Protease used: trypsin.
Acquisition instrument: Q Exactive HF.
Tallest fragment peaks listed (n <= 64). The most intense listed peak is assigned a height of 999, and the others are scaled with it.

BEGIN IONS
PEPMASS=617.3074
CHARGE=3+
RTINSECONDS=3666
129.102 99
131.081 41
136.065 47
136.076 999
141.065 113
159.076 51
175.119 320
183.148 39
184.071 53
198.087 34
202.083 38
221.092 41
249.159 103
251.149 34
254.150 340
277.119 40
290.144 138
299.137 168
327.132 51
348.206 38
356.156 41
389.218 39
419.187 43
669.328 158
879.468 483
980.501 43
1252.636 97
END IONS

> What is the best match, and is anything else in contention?
* GTIYYGGSATPIHIEDR - high, 99%

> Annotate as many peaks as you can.
175.12 -> y1 | 290.14 -> y2 | 419.19 -> y3 | 669.33 -> y5 | 879.47 -> y7 | 980.50 -> y8 | 1252.64 -> y12 | 159.08 -> b2 | 141.07 -> b2-H2O | 254.15 -> b3-H2O | 131.08 -> a2 | 184.07 -> int. GGS-H2O | 202.08 -> int. GGS | 221.09 -> int. YG | 251.15 -> int. IH | 299.14 -> int. YY-CO | 327.13 -> int. YY | 136.08 -> Imm-Y

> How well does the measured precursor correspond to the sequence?
Referenced to the computed m/z of 617.3075, the error is -0.1 ppm.

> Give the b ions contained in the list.
b2.